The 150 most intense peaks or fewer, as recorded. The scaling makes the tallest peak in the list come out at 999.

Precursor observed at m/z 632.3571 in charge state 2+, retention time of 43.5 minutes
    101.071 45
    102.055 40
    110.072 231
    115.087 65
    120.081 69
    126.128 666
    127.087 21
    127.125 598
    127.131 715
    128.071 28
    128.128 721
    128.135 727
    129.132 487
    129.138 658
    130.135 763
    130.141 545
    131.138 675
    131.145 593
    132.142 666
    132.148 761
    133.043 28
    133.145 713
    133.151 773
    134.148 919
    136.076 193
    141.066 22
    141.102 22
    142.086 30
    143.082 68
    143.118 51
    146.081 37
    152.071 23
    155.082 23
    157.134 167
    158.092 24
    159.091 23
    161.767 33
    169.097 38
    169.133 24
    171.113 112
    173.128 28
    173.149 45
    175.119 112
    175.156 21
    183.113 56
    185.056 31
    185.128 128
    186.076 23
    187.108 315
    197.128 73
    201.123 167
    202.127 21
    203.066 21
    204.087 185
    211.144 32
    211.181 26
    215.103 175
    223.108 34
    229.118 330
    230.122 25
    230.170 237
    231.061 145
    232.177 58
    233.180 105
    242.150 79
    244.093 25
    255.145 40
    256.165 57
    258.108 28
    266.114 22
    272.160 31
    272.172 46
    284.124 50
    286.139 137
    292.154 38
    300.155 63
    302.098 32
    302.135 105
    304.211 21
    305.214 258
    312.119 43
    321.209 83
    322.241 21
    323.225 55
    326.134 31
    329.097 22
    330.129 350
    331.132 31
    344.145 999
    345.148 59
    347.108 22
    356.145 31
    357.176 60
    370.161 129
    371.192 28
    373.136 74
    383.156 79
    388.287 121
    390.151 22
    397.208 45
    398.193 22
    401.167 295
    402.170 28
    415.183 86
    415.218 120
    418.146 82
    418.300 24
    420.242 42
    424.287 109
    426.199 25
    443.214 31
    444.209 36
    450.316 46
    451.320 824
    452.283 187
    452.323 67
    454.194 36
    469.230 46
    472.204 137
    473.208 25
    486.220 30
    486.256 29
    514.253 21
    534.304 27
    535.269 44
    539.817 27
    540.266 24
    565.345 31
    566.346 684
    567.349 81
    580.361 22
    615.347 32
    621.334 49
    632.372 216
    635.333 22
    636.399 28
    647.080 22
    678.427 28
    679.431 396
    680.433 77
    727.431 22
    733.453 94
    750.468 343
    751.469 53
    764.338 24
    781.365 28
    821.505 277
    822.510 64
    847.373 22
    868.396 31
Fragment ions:
y1 +K(tmtpro)	451.320
y2 +D	566.346
y3 +L	679.431
y4 +A	750.468
y5 +A	821.505
b2 +ID	229.118
b3 +D	344.145
b4 +V	443.214
b5 +A	514.253
b3-18	326.134
a2	201.123
a4	415.218
a5	486.256
internal VAA	242.150
internal AAL	256.165
internal DVA	286.139
internal ALD	300.155
internal DDV	330.129
internal DVAA	357.176
internal AALD	371.192
internal DDVA	401.167
intact tag	305.214
reporter	126.128
reporter	127.125
reporter	127.131
reporter	128.128
reporter	128.135
reporter	129.132
reporter	129.138
reporter	130.135
reporter	130.141
reporter	131.138
reporter	131.145
reporter	132.142
reporter	132.148
reporter	133.145
reporter	133.151
reporter	134.148
a2 M+1	202.127
b2 M+1	230.122
internal DDV M+1	331.132
b3 M+1	345.148
internal DDVA M+1	402.170
y1 M+1	452.323
y2 M+1	567.349
y3 M+1	680.433
y4 M+1	751.469
y5 M+1	822.510
Proposed peptide: IDDVAALDK(tmtpro)
Estimated probability: 99%
Also possible: none close
Precursor error: -3.7 ppm; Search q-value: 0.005; Source protein: Glycogen phosphorylase, liver form (PYGL, P06737); Residues: 716-724; Measured neutral mass: 1262.700 Da; Stretches of unproven order: I1-D2

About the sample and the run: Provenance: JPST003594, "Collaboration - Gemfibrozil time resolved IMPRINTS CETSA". The sample derives from Homo sapiens. Conditions of this sample: strain: PC3; fraction: 18. The sample was digested using trypsin. Tandem mass spectra were obtained on Q Exactive by means of HCD fragmentation.